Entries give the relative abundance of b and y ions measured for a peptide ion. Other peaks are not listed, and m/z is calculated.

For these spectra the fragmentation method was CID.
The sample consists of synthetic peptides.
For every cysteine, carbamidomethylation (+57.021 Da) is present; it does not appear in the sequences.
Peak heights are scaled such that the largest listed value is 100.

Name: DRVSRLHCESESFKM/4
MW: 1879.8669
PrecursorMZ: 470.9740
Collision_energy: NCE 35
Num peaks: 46
150.058 7 y1
186.106 1 b3++
205.450 1 b5+++
213.114 2 y3++
243.145 1 b6+++
256.630 4 y4++
272.135 2 b2
278.153 8 y2
288.831 3 b7+++
307.672 1 b5++
321.152 1 y5++
342.175 8 b8+++
364.668 4 y6++
371.204 2 b3
385.189 60 b9+++
385.492 60 y9+++
414.200 100 b10+++
423.186 19 y10+++
425.222 16 y3
429.189 4 y7++
432.744 67 b7++
457.214 53 b11+++
458.236 19 b4
475.220 1 y11+++
486.225 9 b12+++
509.204 12 y8++
512.254 40 y4
535.248 4 b13+++
537.254 2 y13+++
577.280 59 b9++
577.734 59 y9++
589.287 6 y14+++
614.337 2 b5
620.796 50 b10++
634.276 7 y10++
641.296 20 y5
685.318 14 b11++
712.326 1 y11++
728.328 28 y6
728.833 28 b12++
802.368 30 b13++
857.371 1 y7
864.480 1 b7
866.415 1 b14++
883.427 1 y14++
1017.402 1 y8

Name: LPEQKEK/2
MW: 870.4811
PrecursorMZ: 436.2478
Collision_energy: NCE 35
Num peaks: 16
147.113 37 y1
211.144 2 b2
266.658 1 y4++
276.155 15 y2
298.674 3 b5++
331.179 4 y5++
340.187 14 b3
363.195 100 b6++
379.706 20 y6++
404.250 32 y3
468.245 17 b4
532.309 16 y4
596.340 32 b5
661.352 2 y5
725.383 86 b6
758.404 3 y6

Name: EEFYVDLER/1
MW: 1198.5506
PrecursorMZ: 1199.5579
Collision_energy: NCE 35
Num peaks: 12
406.161 4 b3
417.246 72 y3
532.273 5 y4
569.224 2 b4
631.341 2 y5
668.293 3 b5
783.320 4 b6
794.404 6 y6
896.404 5 b7
941.473 100 y7
1025.446 2 b8
1070.515 47 y8

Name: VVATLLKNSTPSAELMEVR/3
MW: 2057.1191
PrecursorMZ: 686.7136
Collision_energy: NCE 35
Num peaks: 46
199.144 1 b2
270.181 1 b3
274.187 8 y2
324.181 1 y5++
363.250 1 b7++
371.229 2 b4
403.230 11 y3
420.271 1 b8++
424.221 1 y7++
484.313 8 b5
514.311 12 b10++
516.263 100 y9++
534.270 19 y4
562.837 5 b11++
566.787 13 y10++
597.397 10 b6
606.353 6 b12++
610.303 2 y11++
641.872 6 b13++
647.354 12 y5
706.393 7 b14++
725.492 2 b7
731.372 16 y13++
762.935 21 b15++
776.397 15 y6
787.914 10 y14++
828.455 16 b16++
839.535 5 b8
844.456 10 y15++
847.434 6 y7
892.977 6 b17++
894.980 23 y16++
926.567 7 b9
930.498 28 y17++
934.466 7 y8
942.511 9 b18++
980.033 1 y18++
1027.615 38 b10
1031.519 31 y9
1124.667 2 b11
1132.567 1 y10
1211.699 1 b12
1219.599 1 y11
1282.737 1 b13
1411.779 1 b14
1524.863 1 b15

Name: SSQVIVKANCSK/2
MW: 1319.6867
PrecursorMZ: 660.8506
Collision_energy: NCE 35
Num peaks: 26
234.145 4 y2
303.130 18 b3
354.179 2 y6++
394.175 6 y3
402.198 21 b4
407.245 1 b8++
460.255 4 y8++
464.267 1 b9++
508.218 13 y4
509.789 19 y9++
515.282 22 b5
544.282 3 b10++
573.819 16 y10++
579.255 51 y5
614.351 20 b6
617.335 18 y11++
707.350 54 y6
742.446 1 b7
806.419 92 y7
813.483 13 b8
919.503 100 y8
927.526 6 b9
1018.571 40 y9
1087.556 8 b10
1146.630 6 y10
1174.589 9 b11

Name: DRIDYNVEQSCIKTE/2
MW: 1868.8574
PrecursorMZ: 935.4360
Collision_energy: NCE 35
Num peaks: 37
272.135 1 b2
377.203 13 y3
385.219 6 b3
433.208 1 y7++
438.714 1 b7++
490.287 5 y4
500.246 35 b4
503.235 3 b8++
547.263 1 y9++
567.265 4 b9++
604.285 1 y10++
610.781 4 b10++
650.318 5 y5
663.310 10 b5
685.816 1 y11++
690.796 3 b11++
737.350 11 y6
743.330 1 y12++
747.338 4 b12++
777.353 15 b6
811.386 6 b13++
861.909 100 b14++
865.408 10 y7
876.421 46 b7
877.923 67 y14++
994.451 17 y8
1005.464 47 b8
1093.519 5 y9
1133.522 34 b9
1207.562 5 y10
1220.554 17 b10
1370.626 32 y11
1380.585 23 b11
1485.653 2 y12
1493.669 64 b12
1598.737 2 y13
1621.764 9 b13

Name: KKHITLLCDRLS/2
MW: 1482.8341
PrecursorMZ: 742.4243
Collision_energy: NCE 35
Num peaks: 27
219.134 1 y2
257.197 1 b2
361.240 1 b6++
375.235 4 y3
382.192 1 y6++
394.256 1 b3
489.258 2 y8++
490.262 1 y4
507.340 3 b4
555.310 1 b9++
608.388 6 b5
614.329 13 y10++
633.361 20 b10++
650.293 6 y5
678.377 16 y11++
689.903 100 b11++
721.472 6 b6
763.377 6 y6
834.556 5 b7
876.461 5 y7
977.508 20 y8
994.587 2 b8
1090.593 10 y9
1109.614 4 b9
1227.651 11 y10
1265.715 1 b10
1355.746 2 y11

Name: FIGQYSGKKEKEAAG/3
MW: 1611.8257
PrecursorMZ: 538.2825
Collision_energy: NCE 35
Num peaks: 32
218.114 1 y3
238.129 1 y5++
261.160 6 b2
318.181 1 b3
347.156 1 y4
366.698 1 y7++
430.745 1 y8++
441.229 1 b8++
446.240 1 b4
475.251 1 y5
502.772 2 y10++
505.277 1 b9++
569.798 1 b10++
584.304 5 y11++
604.294 3 y6
609.303 1 b5
648.333 2 y12++
676.844 100 y13++
696.335 1 b6
698.367 1 b12++
732.389 1 y7
733.386 11 y14++
733.886 11 b13++
753.357 1 b7
769.404 1 b14++
860.484 1 y8
881.452 1 b8
917.505 1 y9
1004.537 1 y10
1009.547 1 b9
1138.589 1 b10
1167.600 1 y11

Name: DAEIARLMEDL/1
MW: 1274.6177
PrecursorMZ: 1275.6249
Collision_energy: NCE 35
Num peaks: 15
376.171 1 y3
429.198 1 b4
500.235 1 b5
507.212 1 y4
620.296 1 y5
656.336 4 b6
769.420 1 b7
776.397 1 y6
847.434 3 y7
900.461 3 b8
960.518 18 y8
1029.503 35 b9
1089.561 3 y9
1144.530 100 b10
1160.598 86 y10

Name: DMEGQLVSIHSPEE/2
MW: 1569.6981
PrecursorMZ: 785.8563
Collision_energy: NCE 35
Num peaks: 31
247.075 1 b2
277.103 4 y2
374.156 9 y3
376.117 2 b3
433.139 7 b4
449.219 1 y8++
461.188 2 y4
561.197 7 b5
598.247 6 y5
598.301 6 y11++
599.282 5 b11++
647.808 10 b12++
662.823 10 y12++
674.281 100 b6
711.331 8 y6
712.330 62 b13++
728.343 8 y13++
773.350 7 b7
798.363 4 y7
860.382 2 b8
897.431 87 y8
973.466 1 b9
1010.515 9 y9
1110.525 2 b10
1138.574 1 y10
1195.595 6 y11
1197.557 6 b11
1294.610 8 b12
1324.638 1 y12
1423.652 1 b13
1455.678 1 y13

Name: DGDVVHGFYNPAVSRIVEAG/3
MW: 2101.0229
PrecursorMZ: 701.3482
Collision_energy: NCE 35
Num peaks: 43
276.119 4 y3
288.083 1 b3
312.143 1 b6++
366.206 1 y7++
375.187 3 y4
387.151 1 b4
414.188 1 b8++
451.259 1 y9++
486.219 1 b5
488.271 2 y5
495.719 2 b9++
499.785 4 y10++
552.741 2 b10++
556.807 2 y11++
601.267 3 b11++
623.278 4 b6
636.786 12 b12++
638.338 4 y12++
644.373 5 y6
680.300 4 b7
686.320 16 b13++
729.836 1 b14++
731.405 6 y7
740.383 1 y14++
807.887 8 b15++
808.913 2 y15++
827.368 2 b8
830.473 8 y8
858.447 1 y16++
864.429 28 b16++
901.510 1 y9
907.981 1 y17++
913.963 100 b17++
965.495 2 y18++
978.484 84 b18++
990.432 1 b9
994.005 1 y19++
998.563 2 y10
1014.003 1 b19++
1104.474 3 b10
1112.606 1 y11
1201.527 1 b11
1272.564 1 b12